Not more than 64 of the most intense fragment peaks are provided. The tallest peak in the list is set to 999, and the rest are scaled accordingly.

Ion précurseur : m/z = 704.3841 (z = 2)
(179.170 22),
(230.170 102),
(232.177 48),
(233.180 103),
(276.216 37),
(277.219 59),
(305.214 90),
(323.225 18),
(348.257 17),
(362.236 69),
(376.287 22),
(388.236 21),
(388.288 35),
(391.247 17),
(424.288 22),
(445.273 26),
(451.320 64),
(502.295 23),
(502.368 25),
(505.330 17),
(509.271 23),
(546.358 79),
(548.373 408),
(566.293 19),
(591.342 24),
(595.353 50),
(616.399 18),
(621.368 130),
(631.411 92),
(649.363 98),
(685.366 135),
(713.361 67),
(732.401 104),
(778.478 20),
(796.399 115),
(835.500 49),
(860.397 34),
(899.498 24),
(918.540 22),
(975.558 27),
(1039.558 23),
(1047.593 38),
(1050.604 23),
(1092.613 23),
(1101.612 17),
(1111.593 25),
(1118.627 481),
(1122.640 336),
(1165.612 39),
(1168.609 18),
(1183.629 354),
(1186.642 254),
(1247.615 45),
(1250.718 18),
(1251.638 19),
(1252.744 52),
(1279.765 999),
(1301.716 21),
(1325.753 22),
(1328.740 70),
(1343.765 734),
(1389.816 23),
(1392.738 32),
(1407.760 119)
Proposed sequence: [TMTpro]-GM[Oxidation]GFM[Oxidation]PK[TMTpro] 90%
Modified residues: a TMTpro tag on the N-terminus, oxidation on M2, oxidation on M5 and a TMTpro tag on K7
Calculated monoisotopic mass: 1406.7547 Da
Precursor mass error: -0.8 ppm
Explained intensity: 24%
Cleavages seen: 6 of 6
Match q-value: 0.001
Organism: Python bivittatus
Measured neutral mass: 1406.754 Da
Annotated peaks: cleaved tag at 305.21; b_1 at 362.24; b_2-64 at 445.27; y_1 at 451.32; b_3-64 at 502.30; b_2 at 509.27; y_2 at 548.37; b_3 at 566.29; y_3-64 at 631.41; b_4-64 at 649.36; a_4 at 685.37; b_4 at 713.36; y_4-64 at 778.48; b_5-64 at 796.40; y_5-64 at 835.50; b_5 at 860.40; y_5 at 899.50; precursor at 1407.76

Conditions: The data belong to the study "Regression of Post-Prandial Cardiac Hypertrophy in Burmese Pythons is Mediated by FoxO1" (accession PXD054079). This sample is of Python bivittatus origin. Experimental condition: material: heart ventricle tissue; mixed: pooled feeding timepoints (TMT multiplex). Peptides were produced with trypsin as the protease. Data acquired on Q Exactive HF-X. These are deconvoluted peaks, so an ion of higher charge, the precursor included, can appear at its 1+ m/z.